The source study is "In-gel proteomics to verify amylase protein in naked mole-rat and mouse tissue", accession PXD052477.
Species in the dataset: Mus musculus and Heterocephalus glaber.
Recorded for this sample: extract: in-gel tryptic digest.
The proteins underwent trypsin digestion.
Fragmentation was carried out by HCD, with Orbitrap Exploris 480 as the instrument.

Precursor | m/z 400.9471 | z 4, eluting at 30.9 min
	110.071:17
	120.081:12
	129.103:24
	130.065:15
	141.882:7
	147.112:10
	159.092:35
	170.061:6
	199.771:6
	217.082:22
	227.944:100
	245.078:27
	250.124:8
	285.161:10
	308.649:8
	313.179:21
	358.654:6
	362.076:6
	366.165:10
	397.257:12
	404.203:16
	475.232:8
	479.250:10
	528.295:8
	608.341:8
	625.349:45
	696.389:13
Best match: M(ox)KQAWDEAPMHIK 0.99
Molecular formula: C70H109N19O20S2
Calculated mass: 1599.7538 Da
Bond coverage: 7 of 12
Source protein: 17-beta-hydroxysteroid dehydrogenase type 6 (HSD17B6, G5BB63)
Residues: 223-235
What each peak is:
m/z 147.112: y1
m/z 397.257: y3
m/z 528.295: y4
m/z 625.349: y5
m/z 313.179: y5++
m/z 696.389: y6
m/z 404.203: b3
m/z 475.232: b4
m/z 129.103: y1-H2O
m/z 110.071: Imm-H
m/z 159.092: Imm-W